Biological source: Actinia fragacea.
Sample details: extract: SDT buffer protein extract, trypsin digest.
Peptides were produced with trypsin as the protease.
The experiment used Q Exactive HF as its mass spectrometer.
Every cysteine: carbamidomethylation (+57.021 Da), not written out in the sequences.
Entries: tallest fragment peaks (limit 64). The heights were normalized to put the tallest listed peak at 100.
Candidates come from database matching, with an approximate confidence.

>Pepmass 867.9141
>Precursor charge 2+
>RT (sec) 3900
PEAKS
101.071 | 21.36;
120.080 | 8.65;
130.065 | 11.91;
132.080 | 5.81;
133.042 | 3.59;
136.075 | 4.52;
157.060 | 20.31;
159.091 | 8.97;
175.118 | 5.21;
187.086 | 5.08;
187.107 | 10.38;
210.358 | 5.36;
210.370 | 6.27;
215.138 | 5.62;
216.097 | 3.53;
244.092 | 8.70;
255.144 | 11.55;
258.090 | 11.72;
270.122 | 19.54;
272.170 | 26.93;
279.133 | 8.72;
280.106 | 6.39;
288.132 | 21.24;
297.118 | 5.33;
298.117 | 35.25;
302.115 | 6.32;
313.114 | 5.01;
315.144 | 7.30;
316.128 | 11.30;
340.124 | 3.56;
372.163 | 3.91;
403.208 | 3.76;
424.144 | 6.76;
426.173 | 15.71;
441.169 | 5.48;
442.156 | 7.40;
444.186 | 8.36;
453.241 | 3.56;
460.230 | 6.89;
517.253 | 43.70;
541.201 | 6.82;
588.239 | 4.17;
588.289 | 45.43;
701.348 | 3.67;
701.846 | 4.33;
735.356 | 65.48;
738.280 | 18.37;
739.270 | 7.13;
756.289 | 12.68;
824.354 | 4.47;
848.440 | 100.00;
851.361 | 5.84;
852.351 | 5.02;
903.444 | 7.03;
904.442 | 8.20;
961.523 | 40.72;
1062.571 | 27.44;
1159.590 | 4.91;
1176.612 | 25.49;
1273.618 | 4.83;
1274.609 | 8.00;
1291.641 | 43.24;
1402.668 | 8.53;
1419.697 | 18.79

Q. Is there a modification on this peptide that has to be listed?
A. No modifications to list.

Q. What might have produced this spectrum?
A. EWQDNTILFAGGMPR
P(correct): 0.99

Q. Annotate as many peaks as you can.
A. imm Q 101.071, imm F 120.080, imm W 159.091, y(1) 175.118, internal-TI 215.138, internal-NT 216.097, internal-QD 244.092, y(2)-NH3 255.144, y(2) 272.170, a(2) 288.132, b(2)-H2O 298.117, internal-WQ 315.144, b(2) 316.128, y(3) 403.208, b(3)-H2O 426.173, b(3) 444.186, y(4) 460.230, y(5) 517.253, b(4)-H2O 541.201, y(6) 588.289, y(13)-H2O++ 701.348, y(13)-H2O++ 13C 701.846, y(7) 735.356, b(6)-H2O 756.289, y(8) 848.440, y(9) 961.523, y(10) 1062.571, y(11)-NH3 1159.590, y(11) 1176.612, y(12)-H2O 1273.618, y(12)-NH3 1274.609, y(12) 1291.641, y(13)-NH3 1402.668, y(13) 1419.697

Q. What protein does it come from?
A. Lethal(2) giant larvae protein homolog 1-like isoform X1 (LOC116296285, A0A6P8I5D4, Actinia tenebrosa), residues 284 to 298.

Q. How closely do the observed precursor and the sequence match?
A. Calculation gives m/z 867.9170, hence an error of -3.4 ppm.

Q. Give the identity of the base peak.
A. At m/z 848.440: y(8), corresponding to the last 8 residues (LFAGGMPR), charge 1+.

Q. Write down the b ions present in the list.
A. b2 and b3.